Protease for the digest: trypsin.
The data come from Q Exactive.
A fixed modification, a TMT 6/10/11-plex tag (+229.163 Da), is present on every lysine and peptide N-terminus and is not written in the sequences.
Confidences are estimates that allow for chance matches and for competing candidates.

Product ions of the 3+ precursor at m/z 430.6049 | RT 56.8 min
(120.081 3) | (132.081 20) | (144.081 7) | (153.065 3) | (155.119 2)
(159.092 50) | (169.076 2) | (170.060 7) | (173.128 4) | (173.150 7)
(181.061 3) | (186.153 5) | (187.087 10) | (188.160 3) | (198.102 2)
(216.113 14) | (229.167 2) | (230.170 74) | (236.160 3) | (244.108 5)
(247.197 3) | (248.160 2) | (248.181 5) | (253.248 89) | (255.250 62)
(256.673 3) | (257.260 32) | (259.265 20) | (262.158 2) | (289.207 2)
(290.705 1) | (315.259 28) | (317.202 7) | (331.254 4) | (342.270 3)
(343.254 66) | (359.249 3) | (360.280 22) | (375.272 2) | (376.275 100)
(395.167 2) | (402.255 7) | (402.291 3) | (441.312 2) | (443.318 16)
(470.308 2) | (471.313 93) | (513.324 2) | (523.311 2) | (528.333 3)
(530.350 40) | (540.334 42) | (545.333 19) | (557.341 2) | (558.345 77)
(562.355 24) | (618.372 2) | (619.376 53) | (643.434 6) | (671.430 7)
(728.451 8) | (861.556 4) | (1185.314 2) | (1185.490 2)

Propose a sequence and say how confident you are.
{"LQSLGWK": "confident"}

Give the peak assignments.
imm. W: 159.092
GW-CO internal: 216.113
whole tag: 230.170
GW internal: 244.108
a1: 315.259
b1: 343.254
y1-NH3: 359.249
y1: 376.275
a2: 443.318
b2: 471.313
a3: 530.350
b3-H2O: 540.334
y2-NH3: 545.333
b3: 558.345
y2: 562.355
y3: 619.376
a4: 643.434
b4: 671.430
b5: 728.451

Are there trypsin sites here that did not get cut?
No missed sites.

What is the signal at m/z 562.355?
It is y2 at m/z 562.355: the last 2 residues (WK), charge 1+.